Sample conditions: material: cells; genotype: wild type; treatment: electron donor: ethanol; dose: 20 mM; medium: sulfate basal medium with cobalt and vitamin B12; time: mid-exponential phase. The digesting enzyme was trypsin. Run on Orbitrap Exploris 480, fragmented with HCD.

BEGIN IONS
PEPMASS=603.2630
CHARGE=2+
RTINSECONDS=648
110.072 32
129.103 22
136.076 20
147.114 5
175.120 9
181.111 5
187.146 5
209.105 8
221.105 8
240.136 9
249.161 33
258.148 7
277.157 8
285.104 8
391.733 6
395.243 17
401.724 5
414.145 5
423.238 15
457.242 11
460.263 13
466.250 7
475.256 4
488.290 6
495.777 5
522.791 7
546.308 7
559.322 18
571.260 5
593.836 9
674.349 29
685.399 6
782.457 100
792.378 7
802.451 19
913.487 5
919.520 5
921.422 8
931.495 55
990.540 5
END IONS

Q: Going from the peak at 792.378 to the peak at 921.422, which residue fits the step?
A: The spacing of 129.044 matches glutamate (E), whose residue mass is 129.043.

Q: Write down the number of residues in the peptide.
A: It has 9 residues.

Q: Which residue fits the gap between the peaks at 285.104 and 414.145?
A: Difference 129.041, in line with glutamate (E) (residue mass 129.043).

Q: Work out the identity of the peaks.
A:
147.114 → y1
475.256 → y4
792.378 → y6
921.422 → y7
285.104 → b2
414.145 → b3
129.103 → y1-18
258.148 → y2-17
457.242 → y4-18
221.105 → b2-64
571.260 → precursor-64(2+)
110.072 → Imm-H

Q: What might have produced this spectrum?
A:
- M[+15.9949]HEWMAEQK (firm)

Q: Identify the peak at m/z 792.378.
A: Ion: y6. m/z: 792.378. Corresponds to the last 6 residues (WMAEQK), charge 1+.